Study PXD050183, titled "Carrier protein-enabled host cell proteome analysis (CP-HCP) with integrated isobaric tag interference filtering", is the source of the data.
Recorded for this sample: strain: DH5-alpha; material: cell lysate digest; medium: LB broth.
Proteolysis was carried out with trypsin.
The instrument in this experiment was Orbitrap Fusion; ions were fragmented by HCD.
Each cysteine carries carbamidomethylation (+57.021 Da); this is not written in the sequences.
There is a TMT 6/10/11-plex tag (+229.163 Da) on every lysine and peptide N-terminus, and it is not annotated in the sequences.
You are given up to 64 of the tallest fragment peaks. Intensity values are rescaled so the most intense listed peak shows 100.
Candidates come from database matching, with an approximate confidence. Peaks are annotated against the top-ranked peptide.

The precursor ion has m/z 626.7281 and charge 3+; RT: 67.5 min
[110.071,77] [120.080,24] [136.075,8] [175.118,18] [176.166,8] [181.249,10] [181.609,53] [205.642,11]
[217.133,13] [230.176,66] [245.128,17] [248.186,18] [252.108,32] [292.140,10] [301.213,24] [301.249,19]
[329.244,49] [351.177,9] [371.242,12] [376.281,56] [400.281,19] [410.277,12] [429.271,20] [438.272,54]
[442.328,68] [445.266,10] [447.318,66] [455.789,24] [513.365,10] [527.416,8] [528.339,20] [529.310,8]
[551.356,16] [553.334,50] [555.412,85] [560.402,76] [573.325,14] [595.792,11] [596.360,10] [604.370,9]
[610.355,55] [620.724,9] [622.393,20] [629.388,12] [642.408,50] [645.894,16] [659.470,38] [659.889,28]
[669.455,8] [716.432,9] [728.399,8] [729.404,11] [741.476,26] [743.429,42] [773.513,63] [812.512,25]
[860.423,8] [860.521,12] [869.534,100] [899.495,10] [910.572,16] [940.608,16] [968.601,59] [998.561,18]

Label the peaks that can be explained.
- 110.071: immonium H
- 252.108: internal HN
- 301.213: b1
- 351.177: internal VHN
- 376.281: y1
- 400.281: b2
- 447.318: y2
- 455.789: y6^2+
- 513.365: b3
- 553.334: b9^2+
- 560.402: y3
- 610.355: b10^2+
- 620.724: precursor-H2O^3+
- 642.408: b4
- 659.470: y4
- 659.889: b11^2+
- 716.432: b12^2+
- 741.476: b5
- 743.429: b13-NH3^2+
- 773.513: y5
- 812.512: b6
- 869.534: b7
- 910.572: y6
- 940.608: a8
- 968.601: b8

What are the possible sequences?
AVLEVAGVHNVLAK, near certain

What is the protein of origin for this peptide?
Small ribosomal subunit protein uS5 (rpsE, P0A7W3), residues 113 to 126.

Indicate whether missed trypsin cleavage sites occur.
Missed cleavages: none.

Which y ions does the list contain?
y1, y2, y3, y4, y5 and y6.

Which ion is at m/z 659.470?
Ion: y4. m/z: 659.470. Corresponds to the last 4 residues (VLAK), charge 1+.